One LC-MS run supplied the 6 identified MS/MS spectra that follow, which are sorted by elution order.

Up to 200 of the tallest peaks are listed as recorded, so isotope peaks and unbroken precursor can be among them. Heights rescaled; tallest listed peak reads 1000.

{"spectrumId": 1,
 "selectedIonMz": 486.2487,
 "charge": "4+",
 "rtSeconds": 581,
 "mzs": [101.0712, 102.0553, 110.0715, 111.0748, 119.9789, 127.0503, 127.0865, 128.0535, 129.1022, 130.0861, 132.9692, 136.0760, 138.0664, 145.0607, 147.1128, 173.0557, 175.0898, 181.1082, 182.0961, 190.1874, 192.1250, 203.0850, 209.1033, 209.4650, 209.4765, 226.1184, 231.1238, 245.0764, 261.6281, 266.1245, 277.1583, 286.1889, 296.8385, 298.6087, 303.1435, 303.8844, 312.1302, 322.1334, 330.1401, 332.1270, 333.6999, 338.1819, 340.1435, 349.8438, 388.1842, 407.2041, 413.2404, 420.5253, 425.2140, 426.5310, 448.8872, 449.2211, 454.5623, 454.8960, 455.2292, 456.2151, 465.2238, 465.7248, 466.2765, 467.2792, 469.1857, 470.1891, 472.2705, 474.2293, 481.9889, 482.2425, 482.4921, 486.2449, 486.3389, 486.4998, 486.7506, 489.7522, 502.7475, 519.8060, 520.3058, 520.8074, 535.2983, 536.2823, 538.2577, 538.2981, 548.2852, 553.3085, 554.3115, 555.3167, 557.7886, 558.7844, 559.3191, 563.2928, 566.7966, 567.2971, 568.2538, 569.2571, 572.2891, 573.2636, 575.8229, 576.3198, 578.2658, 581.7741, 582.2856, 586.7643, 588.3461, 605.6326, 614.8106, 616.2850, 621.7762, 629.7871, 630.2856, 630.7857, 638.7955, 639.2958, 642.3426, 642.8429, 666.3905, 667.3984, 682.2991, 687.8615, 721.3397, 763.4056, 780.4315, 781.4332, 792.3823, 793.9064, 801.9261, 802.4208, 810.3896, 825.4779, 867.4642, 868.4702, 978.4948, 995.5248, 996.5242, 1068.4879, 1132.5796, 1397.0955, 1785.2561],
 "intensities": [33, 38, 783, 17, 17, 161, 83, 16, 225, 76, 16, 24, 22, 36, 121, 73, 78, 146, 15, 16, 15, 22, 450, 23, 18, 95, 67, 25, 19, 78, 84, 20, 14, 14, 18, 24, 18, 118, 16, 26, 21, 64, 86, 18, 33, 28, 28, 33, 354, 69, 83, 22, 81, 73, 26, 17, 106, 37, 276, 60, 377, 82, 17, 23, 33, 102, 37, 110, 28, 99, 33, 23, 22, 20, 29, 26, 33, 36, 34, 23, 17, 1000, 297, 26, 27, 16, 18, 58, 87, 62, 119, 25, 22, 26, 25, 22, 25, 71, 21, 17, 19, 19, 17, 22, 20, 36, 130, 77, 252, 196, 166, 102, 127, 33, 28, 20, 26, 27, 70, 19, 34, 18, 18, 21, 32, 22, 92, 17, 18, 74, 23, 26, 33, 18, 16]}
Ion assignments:
101.0712 imm Q
102.0553 imm E
110.0715 imm H
111.0748 imm H M+1
129.1022 y1-H2O
130.0861 y1-NH3
136.0760 imm Y
147.1128 y1
175.0898 internal AM-CO
181.1082 a2
203.0850 internal AM
209.1033 b2
266.1245 internal HQ
277.1583 y4^2
286.1889 y2-NH3
312.1302 internal QSN-H2O
322.1334 b3-H2O
330.1401 internal QSN
332.1270 internal AME
333.6999 y5^2
340.1435 b3
388.1842 b10^3
407.2041 internal SYR
465.2238 b8-H2O^2
465.7248 b8-H2O^2 M+1
466.2765 y3
467.2792 y3 M+1
469.1857 b4
470.1891 b4 M+1
474.2293 b8^2
481.9889 parent-NH3^4
486.2449 parent^4
486.4998 parent^4 M+1
486.7506 parent^4 M+2
489.7522 y8-NH3^2
535.2983 y4-H2O
536.2823 y4-NH3
538.2577 b9^2
553.3085 y4
554.3115 y4 M+1
555.3167 y4 M+2
557.7886 y9-H2O^2
566.7966 y9^2
567.2971 y9^2 M+1
568.2538 b5
569.2571 b5 M+1
573.2636 b10-NH3^2
581.7741 b10^2
629.7871 b11-H2O^2
630.2856 b11-NH3^2
630.7857 b11-NH3^2 M+1
638.7955 b11^2
639.2958 b11^2 M+1
666.3905 y5
667.3984 y5 M+1
682.2991 b6
687.8615 y11^2
763.4056 y6-NH3
780.4315 y6
781.4332 y6 M+1
792.3823 b7-H2O
801.9261 y13^2
802.4208 y13^2 M+1
810.3896 b7
867.4642 y7
868.4702 y7 M+1
978.4948 y8-NH3
995.5248 y8
996.5242 y8 M+1
1132.5796 y9
Sequence: HAMEVNKHQSNISYRK
ID confidence: 99%
Monoisotopic mass: 1940.9639 Da
Mass error: +0.9 ppm
Source protein: Nebulette (NEBL, O76041)

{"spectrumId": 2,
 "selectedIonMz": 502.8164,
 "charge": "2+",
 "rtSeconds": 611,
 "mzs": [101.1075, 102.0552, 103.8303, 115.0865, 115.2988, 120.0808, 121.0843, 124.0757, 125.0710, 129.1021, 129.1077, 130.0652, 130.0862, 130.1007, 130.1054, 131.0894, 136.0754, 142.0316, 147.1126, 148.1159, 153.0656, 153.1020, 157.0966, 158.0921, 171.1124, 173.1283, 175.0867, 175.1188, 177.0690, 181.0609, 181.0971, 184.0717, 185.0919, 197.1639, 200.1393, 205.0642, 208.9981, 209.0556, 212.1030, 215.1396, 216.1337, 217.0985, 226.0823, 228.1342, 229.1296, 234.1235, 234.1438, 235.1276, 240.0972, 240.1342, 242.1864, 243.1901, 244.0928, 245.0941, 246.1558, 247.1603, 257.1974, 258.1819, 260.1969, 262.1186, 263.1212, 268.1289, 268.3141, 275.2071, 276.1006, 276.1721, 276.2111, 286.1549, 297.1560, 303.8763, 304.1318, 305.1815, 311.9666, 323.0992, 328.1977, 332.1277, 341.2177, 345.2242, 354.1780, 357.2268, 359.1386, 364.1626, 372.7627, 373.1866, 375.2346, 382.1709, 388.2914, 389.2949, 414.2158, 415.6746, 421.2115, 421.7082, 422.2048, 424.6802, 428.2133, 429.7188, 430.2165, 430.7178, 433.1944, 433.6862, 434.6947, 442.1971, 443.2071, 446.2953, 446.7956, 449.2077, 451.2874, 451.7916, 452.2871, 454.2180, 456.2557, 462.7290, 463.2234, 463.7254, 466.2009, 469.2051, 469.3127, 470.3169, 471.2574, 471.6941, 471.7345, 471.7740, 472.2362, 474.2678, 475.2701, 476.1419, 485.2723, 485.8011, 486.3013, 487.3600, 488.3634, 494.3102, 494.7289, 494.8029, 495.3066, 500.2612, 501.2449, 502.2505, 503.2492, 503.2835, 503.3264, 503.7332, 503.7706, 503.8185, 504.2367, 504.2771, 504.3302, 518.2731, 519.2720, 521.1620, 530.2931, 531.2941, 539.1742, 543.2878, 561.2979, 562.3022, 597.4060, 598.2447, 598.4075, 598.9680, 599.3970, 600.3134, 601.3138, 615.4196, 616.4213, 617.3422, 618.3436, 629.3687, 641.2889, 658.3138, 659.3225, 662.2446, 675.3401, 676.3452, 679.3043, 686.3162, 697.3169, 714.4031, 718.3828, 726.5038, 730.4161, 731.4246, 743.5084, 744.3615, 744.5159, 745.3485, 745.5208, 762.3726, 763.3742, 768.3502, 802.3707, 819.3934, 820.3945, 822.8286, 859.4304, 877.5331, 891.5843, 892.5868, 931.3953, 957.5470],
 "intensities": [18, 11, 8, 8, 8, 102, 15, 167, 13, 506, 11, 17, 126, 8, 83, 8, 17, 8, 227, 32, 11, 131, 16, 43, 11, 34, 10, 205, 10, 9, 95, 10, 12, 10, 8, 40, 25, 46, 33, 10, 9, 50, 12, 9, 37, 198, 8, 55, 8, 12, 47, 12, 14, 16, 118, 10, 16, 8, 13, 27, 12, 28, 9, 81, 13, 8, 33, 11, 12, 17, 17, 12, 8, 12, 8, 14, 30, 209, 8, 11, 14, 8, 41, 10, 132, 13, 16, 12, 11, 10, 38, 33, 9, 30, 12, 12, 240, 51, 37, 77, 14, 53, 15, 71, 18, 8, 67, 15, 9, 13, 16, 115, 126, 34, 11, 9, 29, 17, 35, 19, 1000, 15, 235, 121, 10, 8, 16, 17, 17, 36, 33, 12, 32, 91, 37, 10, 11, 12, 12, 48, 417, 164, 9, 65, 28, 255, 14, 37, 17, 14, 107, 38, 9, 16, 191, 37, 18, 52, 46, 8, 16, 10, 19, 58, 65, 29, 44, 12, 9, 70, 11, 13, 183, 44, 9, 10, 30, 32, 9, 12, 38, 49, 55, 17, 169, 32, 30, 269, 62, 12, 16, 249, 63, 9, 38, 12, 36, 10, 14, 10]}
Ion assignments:
101.1075 imm K
120.0808 imm F
121.0843 imm F M+1
129.1021 y1-H2O
130.0862 y1-NH3
131.0894 y1-NH3 M+1
147.1126 y1
148.1159 y1 M+1
234.1235 a2
235.1276 a2 M+1
245.0941 b2-NH3
257.1974 y2-H2O
258.1819 y2-NH3
262.1186 b2
275.2071 y2
276.2111 y2 M+1
373.1866 b3-NH3
388.2914 y3
487.3600 y4
500.2612 b4-H2O
518.2731 b4
519.2720 b4 M+1
600.3134 b5-NH3
615.4196 y5
617.3422 b5
730.4161 b6
743.5084 y6
Sequence: NFKQVLKK
ID confidence: 90%
Monoisotopic mass: 1003.6179 Da
Mass error: +0.4 ppm
Source protein: Calsequestrin-2 (CASQ2, O14958)

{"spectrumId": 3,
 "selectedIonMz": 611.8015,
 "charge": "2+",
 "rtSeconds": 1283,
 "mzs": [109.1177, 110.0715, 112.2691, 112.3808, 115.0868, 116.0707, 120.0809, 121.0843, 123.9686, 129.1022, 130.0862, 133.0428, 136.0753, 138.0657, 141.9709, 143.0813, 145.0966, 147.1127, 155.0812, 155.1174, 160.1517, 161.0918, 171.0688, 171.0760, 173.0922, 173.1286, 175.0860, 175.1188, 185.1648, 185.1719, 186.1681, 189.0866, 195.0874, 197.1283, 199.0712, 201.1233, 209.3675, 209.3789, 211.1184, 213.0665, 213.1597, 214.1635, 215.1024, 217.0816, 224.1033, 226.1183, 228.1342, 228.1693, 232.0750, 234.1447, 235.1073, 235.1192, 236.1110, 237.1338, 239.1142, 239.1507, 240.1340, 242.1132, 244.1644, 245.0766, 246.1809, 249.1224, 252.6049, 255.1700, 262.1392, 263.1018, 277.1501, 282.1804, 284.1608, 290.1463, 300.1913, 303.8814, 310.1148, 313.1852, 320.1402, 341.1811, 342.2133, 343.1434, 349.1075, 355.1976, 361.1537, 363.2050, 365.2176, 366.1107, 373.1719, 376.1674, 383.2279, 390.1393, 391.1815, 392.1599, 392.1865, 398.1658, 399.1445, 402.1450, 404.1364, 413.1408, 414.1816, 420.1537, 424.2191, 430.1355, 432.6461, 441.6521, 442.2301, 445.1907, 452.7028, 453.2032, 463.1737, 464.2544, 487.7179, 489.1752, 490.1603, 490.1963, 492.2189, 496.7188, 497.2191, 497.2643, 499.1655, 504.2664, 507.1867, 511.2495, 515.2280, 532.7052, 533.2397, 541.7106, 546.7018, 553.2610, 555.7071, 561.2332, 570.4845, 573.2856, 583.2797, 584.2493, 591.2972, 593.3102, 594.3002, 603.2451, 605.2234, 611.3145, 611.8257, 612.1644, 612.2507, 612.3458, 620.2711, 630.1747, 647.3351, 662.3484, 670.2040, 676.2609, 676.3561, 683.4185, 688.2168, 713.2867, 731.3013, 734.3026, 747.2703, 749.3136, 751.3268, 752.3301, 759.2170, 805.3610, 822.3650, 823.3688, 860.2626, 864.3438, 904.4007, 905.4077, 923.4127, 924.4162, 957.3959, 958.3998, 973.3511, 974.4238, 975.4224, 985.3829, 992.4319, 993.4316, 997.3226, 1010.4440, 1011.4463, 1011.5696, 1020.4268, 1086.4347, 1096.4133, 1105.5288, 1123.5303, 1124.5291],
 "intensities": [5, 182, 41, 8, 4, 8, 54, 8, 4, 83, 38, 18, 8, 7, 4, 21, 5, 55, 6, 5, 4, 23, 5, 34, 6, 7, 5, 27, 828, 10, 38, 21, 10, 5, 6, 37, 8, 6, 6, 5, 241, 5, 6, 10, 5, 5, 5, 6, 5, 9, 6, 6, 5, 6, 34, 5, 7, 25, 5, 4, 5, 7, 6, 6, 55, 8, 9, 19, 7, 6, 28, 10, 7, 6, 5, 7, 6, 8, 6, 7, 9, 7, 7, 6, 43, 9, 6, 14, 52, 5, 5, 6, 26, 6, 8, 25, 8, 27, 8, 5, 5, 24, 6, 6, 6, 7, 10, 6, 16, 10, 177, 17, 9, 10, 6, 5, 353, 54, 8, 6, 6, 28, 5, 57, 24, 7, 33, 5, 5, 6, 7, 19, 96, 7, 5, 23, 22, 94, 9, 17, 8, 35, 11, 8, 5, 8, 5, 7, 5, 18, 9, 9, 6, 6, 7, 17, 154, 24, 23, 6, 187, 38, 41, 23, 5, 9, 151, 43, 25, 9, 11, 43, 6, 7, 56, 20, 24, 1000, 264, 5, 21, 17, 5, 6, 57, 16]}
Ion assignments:
129.1022 y1-H2O
130.0862 y1-NH3
133.0428 imm C(cam)
145.0966 internal TA-CO
147.1127 y1
155.0812 internal TA-H2O
161.0918 internal ST-CO
171.0760 internal ST-H2O
173.0922 internal TA
173.1286 internal IS-CO
185.1648 a2
186.1681 a2 M+1
189.0866 internal ST
201.1233 internal IS
213.1597 b2
214.1635 b2 M+1
217.0816 internal ED-CO
232.0750 internal AC[Carbamidomethyl]
245.0766 internal ED
262.1392 y2
282.1804 b3-H2O
300.1913 b3
343.1434 internal C[Carbamidomethyl]SL-H2O
361.1537 internal C[Carbamidomethyl]SL
373.1719 y3-H2O
376.1674 y6^2
383.2279 b4-H2O
391.1815 y3
392.1865 y3 M+1
420.1537 internal STAC[Carbamidomethyl]
445.1907 internal SLED
453.2032 y8-H2O^2
490.1963 internal C[Carbamidomethyl]SLE
496.7188 y9-H2O^2
497.2191 y9-H2O^2 M+1
504.2664 y4
553.2610 y10-H2O^2
573.2856 y5-H2O
591.2972 y5
734.3026 y6-NH3
751.3268 y6
752.3301 y6 M+1
822.3650 y7
823.3688 y7 M+1
905.4077 y8-H2O
923.4127 y8
924.4162 y8 M+1
992.4319 y9-H2O
993.4316 y9-H2O M+1
1010.4440 y9
1011.4463 y9 M+1
1123.5303 y10
1124.5291 y10 M+1
Sequence: VISTAC[Carbamidomethyl]SLEDK
ID confidence: 99%
Monoisotopic mass: 1221.5911 Da
Mass error: -2.2 ppm
Source protein: Quinone oxidoreductase-like protein 1 (CRYZL1, O95825)

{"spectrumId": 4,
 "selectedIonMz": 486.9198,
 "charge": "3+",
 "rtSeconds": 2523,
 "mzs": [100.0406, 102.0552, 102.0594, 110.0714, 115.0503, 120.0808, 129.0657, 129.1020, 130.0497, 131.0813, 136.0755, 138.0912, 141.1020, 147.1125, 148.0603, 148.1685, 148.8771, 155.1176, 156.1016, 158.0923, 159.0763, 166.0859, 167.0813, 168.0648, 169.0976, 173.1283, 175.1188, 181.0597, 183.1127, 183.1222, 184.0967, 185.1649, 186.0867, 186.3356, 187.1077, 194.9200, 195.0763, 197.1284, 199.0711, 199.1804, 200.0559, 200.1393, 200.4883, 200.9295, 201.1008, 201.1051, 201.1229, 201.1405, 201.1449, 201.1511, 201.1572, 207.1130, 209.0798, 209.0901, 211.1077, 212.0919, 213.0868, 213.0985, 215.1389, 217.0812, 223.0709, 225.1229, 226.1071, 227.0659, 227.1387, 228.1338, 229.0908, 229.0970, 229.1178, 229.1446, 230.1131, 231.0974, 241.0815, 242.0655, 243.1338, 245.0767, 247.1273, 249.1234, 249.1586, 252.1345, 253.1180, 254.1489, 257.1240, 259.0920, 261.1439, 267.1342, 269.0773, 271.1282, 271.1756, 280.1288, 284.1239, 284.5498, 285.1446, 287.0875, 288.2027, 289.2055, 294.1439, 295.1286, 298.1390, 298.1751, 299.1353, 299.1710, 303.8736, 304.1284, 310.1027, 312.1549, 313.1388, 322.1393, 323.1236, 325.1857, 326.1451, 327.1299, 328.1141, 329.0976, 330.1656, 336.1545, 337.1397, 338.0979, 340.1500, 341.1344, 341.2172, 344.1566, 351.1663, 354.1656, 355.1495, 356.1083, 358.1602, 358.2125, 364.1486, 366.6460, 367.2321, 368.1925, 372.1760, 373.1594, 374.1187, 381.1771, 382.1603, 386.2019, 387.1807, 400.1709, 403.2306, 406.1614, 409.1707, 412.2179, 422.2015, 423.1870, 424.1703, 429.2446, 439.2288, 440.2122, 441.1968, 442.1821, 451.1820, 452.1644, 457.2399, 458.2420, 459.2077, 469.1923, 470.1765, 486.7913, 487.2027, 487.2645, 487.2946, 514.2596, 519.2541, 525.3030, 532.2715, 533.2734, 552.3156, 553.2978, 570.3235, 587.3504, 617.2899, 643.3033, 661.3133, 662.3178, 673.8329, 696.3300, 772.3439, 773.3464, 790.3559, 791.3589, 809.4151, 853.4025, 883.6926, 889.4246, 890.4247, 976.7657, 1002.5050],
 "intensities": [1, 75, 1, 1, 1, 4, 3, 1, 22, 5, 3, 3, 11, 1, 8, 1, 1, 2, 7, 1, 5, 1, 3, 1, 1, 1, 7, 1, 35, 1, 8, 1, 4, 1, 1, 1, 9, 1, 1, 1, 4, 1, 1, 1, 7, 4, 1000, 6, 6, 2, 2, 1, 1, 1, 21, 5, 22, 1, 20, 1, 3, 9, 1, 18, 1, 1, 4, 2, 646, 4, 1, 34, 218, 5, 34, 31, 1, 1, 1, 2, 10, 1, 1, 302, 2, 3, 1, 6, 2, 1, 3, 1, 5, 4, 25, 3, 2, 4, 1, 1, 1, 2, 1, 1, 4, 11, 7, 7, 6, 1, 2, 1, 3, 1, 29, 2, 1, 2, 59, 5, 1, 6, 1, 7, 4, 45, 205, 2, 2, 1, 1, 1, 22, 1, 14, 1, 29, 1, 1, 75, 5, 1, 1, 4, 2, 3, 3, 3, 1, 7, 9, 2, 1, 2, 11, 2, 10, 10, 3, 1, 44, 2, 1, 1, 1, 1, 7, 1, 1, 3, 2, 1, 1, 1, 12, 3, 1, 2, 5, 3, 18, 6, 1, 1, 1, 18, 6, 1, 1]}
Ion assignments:
102.0552 imm E
131.0813 a2
158.0923 y1-NH3
159.0763 b2
175.1188 y1
230.1131 b3
271.1756 y2-NH3
288.2027 y2
289.2055 y2 M+1
326.1451 b4-H2O
327.1299 b4-NH3
344.1566 b4
386.2019 y3-NH3
403.2306 y3
429.2446 a5
439.2288 b5-H2O
440.2122 b5-NH3
457.2399 b5
458.2420 b5 M+1
514.2596 y4-H2O
532.2715 y4
533.2734 y4 M+1
552.3156 b6-H2O
553.2978 b6-NH3
570.3235 b6
643.3033 y5-H2O
661.3133 y5
662.3178 y5 M+1
772.3439 y6-H2O
773.3464 y6-H2O M+1
790.3559 y6
791.3589 y6 M+1
889.4246 y7
890.4247 y7 M+1
1002.5050 y8
Sequence: SAANLIVEEEDLR
ID confidence: 90%
Monoisotopic mass: 1457.7362 Da
Mass error: +0.9 ppm
Source protein: Titin (TTN, Q8WZ42)

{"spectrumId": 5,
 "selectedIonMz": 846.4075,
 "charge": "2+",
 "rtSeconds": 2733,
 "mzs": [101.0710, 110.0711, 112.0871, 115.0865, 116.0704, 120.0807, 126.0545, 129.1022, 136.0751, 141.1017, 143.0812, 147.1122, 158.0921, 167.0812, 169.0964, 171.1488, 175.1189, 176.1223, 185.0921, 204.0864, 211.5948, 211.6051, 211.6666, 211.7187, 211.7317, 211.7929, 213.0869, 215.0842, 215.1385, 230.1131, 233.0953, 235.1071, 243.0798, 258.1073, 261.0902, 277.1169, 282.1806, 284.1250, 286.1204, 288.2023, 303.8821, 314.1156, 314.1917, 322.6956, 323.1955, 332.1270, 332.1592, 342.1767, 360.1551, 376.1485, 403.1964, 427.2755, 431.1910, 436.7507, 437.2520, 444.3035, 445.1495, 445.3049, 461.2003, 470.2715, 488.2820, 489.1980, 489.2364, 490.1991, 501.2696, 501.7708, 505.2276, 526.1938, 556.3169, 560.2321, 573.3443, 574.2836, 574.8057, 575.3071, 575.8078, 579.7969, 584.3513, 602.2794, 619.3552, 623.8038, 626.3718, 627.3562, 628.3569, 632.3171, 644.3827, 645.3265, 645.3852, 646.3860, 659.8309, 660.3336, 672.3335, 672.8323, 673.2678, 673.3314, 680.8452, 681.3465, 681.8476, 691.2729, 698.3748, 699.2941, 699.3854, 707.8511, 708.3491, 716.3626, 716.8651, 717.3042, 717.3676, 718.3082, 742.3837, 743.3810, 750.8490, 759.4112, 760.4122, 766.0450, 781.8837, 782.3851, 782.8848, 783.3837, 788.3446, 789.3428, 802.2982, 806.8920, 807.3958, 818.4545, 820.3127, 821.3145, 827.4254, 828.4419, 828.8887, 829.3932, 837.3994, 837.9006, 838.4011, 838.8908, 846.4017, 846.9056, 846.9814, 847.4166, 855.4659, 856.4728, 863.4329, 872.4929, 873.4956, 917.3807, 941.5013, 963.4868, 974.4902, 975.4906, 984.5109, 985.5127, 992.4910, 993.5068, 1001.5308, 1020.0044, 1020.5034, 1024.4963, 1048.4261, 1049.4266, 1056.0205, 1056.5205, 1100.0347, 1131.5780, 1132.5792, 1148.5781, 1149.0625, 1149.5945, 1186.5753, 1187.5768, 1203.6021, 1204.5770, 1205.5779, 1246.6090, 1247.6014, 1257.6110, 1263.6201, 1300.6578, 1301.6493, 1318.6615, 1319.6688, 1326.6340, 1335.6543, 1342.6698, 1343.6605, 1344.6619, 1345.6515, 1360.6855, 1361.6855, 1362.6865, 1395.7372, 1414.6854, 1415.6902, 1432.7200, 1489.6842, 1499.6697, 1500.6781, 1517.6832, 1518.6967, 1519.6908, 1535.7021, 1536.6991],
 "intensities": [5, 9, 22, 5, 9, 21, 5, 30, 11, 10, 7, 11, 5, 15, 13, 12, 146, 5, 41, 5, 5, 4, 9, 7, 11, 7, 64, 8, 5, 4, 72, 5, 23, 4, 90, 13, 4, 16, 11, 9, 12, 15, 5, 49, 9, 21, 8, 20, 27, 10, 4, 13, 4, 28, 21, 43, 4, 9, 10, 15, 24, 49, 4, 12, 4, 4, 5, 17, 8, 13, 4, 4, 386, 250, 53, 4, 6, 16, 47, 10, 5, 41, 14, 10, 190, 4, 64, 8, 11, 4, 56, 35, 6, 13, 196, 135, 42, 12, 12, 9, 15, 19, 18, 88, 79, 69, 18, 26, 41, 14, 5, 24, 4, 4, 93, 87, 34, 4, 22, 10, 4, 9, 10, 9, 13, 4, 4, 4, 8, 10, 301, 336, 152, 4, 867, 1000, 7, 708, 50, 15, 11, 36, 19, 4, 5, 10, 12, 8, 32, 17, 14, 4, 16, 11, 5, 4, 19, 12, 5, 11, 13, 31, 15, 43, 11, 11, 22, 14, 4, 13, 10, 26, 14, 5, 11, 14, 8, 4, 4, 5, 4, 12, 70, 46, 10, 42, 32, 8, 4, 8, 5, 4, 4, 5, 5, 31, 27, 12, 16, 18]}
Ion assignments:
112.0871 imm R-NH3
120.0807 imm F
141.1017 internal AP-CO
158.0921 y1-NH3
169.0964 internal AP
175.1189 y1
176.1223 y1 M+1
185.0921 internal PD-CO
213.0869 internal PD
233.0953 a2
243.0798 b2-H2O
261.0902 b2
277.1169 internal FE
284.1250 internal APD
314.1156 b3-H2O
314.1917 y2-NH3
332.1270 b3
360.1551 internal PDF
427.2755 y3-NH3
431.1910 internal APDF
436.7507 y7^2
437.2520 y7^2 M+1
444.3035 y3
445.3049 y3 M+1
470.2715 internal AELR
489.1980 internal PDFE
490.1991 internal PDFE M+1
501.2696 y8^2
501.7708 y8^2 M+1
505.2276 internal DFEL
526.1938 b5-H2O
556.3169 y4-NH3
573.3443 y4
574.8057 y9^2
575.3071 y9^2 M+1
575.8078 y9^2 M+2
602.2794 internal PDFEL
623.8038 y10-NH3^2
626.3718 y5-H2O
627.3562 y5-NH3
628.3569 y5-NH3 M+1
632.3171 y10^2
644.3827 y5
645.3852 y5 M+1
646.3860 y5 M+2
672.3335 y11-NH3^2
672.8323 y11-NH3^2 M+1
673.2678 b6-H2O
673.3314 y11-NH3^2 M+2
680.8452 y11^2
681.3465 y11^2 M+1
681.8476 y11^2 M+2
691.2729 b6
707.8511 y12-NH3^2
708.3491 y12-NH3^2 M+1
716.3626 y12^2
716.8651 y12^2 M+1
717.3042 internal PDFELD
717.3676 y12^2 M+2
718.3082 internal PDFELD M+1
742.3837 y6-NH3
743.3810 y6-NH3 M+1
759.4112 y6
760.4122 y6 M+1
781.8837 y13^2
782.3851 y13^2 M+1
782.8848 y13^2 M+2
783.3837 y13^2 M+3
820.3127 b7
821.3145 b7 M+1
837.3994 parent-H2O^2
837.9006 parent-H2O^2 M+1
838.4011 parent-H2O^2 M+2
846.4017 parent^2
846.9056 parent^2 M+1
855.4659 y7-NH3
856.4728 y7-NH3 M+1
872.4929 y7
873.4956 y7 M+1
984.5109 y8-NH3
985.5127 y8-NH3 M+1
1001.5308 y8
1048.4261 b9
1049.4266 b9 M+1
1131.5780 y9-NH3
1132.5792 y9-NH3 M+1
1246.6090 y10-NH3
1247.6014 y10-NH3 M+1
1263.6201 y10
1342.6698 y11-H2O
1343.6605 y11-NH3
1344.6619 y11-NH3 M+1
1360.6855 y11
1361.6855 y11 M+1
1362.6865 y11 M+2
1414.6854 y12-NH3
1415.6902 y12-NH3 M+1
1499.6697 b13-H2O
1500.6781 b13-NH3
1517.6832 b13
1518.6967 b13 M+1
1519.6908 b13 M+2
Sequence: EMAPDFELDAELRR
ID confidence: 99%
Monoisotopic mass: 1690.7985 Da
Mass error: +1.2 ppm
Source protein: Titin (TTN, Q8WZ42)

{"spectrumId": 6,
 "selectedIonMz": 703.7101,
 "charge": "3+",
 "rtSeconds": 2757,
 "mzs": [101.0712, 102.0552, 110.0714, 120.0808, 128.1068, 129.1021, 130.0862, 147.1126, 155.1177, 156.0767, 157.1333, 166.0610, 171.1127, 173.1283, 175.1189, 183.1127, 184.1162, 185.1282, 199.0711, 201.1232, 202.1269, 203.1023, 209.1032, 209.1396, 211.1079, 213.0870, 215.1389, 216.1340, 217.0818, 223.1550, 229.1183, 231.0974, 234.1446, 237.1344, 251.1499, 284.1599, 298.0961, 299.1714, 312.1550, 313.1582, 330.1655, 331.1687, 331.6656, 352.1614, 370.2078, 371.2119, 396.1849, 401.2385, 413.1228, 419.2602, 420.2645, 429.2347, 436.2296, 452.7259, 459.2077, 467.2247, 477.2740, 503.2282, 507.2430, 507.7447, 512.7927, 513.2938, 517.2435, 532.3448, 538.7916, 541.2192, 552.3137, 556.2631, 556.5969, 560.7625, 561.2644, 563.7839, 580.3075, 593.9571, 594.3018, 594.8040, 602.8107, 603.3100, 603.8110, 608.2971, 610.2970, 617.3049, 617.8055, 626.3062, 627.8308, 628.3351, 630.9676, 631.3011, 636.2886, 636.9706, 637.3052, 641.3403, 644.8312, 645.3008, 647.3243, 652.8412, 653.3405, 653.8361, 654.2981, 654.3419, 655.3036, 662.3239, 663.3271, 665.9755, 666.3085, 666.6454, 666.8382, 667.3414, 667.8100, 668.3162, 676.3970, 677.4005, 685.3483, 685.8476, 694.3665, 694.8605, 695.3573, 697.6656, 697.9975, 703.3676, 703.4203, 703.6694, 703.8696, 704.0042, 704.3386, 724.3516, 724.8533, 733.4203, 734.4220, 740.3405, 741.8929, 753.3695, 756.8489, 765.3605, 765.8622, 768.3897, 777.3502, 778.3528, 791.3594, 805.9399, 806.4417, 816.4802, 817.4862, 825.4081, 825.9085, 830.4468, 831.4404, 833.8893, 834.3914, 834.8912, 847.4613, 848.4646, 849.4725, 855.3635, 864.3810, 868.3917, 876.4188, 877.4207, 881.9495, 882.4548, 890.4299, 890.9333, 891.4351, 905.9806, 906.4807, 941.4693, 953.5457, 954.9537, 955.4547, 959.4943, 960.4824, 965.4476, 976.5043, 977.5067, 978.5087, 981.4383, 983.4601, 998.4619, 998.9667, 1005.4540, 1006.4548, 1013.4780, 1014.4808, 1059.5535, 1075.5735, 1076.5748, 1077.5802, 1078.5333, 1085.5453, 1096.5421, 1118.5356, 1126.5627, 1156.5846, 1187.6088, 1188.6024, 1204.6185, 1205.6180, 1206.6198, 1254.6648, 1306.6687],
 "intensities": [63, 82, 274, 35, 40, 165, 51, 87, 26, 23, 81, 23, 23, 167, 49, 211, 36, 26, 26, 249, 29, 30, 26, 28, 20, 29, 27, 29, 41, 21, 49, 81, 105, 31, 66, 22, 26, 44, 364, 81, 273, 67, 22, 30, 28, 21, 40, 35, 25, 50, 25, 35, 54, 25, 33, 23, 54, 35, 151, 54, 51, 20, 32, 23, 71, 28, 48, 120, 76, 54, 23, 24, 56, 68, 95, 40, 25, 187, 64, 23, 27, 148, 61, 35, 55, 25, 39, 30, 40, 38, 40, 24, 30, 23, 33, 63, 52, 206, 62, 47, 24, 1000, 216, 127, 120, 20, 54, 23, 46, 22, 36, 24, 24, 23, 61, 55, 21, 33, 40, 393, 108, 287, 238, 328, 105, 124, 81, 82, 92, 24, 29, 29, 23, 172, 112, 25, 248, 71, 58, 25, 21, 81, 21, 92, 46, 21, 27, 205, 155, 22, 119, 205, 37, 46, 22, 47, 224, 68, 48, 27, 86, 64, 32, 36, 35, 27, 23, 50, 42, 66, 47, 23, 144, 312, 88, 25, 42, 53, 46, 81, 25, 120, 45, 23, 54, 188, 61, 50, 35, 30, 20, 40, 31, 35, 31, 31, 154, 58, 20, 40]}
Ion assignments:
101.0712 imm Q
102.0552 imm E
110.0714 imm H
129.1021 y1-H2O
130.0862 y1-NH3
147.1126 y1
171.1127 b2
216.1340 y2-H2O
234.1446 y2
299.1714 b3
370.2078 b4
477.2740 y8^2
512.7927 y9^2
513.2938 y9^2 M+1
647.3243 b12^2
741.8929 y13^2
768.3897 b14^2
805.9399 y14^2
806.4417 y14^2 M+1
816.4802 y7
817.4862 y7 M+1
825.4081 b15^2
825.9085 b15^2 M+1
881.9495 b16^2
882.4548 b16^2 M+1
905.9806 y16^2
906.4807 y16^2 M+1
953.5457 y8
1085.5453 b10
1156.5846 b11
Sequence: LGQAEKTELDAHLENLLSK
ID confidence: 90%
Monoisotopic mass: 2108.1113 Da
Mass error: -1.4 ppm
Source protein: Endophilin-B1 (SH3GLB1, Q9Y371)

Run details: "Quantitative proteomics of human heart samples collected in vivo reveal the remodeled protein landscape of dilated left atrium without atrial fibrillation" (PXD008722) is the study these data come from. Origin (species): Homo sapiens. Recorded for this sample: material: right atrium biopsy; clinical group: mitral valve regurgitation; fraction: 10. Cleaved with trypsin. Spectra were recorded on Q Exactive using HCD fragmentation.